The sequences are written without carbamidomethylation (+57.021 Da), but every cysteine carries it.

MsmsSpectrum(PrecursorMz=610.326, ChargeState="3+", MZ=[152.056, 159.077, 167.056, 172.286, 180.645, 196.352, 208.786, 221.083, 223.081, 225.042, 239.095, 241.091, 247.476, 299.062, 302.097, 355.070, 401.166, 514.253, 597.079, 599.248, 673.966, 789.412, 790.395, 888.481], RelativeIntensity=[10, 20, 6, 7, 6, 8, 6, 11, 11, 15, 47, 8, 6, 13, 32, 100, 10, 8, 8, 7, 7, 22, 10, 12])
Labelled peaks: {"y7": 789.412, "y8 +V": 888.481, "b3 +DAD": 302.097, "b4 +V": 401.166, "b5 +L": 514.253, "a2": 159.077}
Plausible peptides: {"DADVLINSIVSAQLNEK": "90%"}
Mods: none; Intensity explained: 27%; Bonds covered: 5 of 16; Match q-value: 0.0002; Protein: Coatomer subunit epsilon (cope-1, O62246); Position in protein: 235-251; Taxon: Caenorhabditis elegans; Order not fixed by the main ion series: D1-D3, I6-I9, S11-K17

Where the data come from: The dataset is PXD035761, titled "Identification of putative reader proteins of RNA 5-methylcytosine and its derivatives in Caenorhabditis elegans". Sample species: Caenorhabditis elegans. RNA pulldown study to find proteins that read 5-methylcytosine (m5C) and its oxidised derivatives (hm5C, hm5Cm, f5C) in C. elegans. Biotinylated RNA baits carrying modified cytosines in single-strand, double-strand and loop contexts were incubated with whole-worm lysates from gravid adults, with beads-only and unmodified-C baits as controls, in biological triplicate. Sample details: material: whole worm lysate, RNA bait pulldown; time: gravid adult; medium: NGM plates with E. coli HB101. Proteins were cut into peptides with trypsin. Instrument for these spectra: Q Exactive. The peak lists were processed by MaxQuant, which moves fragments of known charge to their 1+ m/z.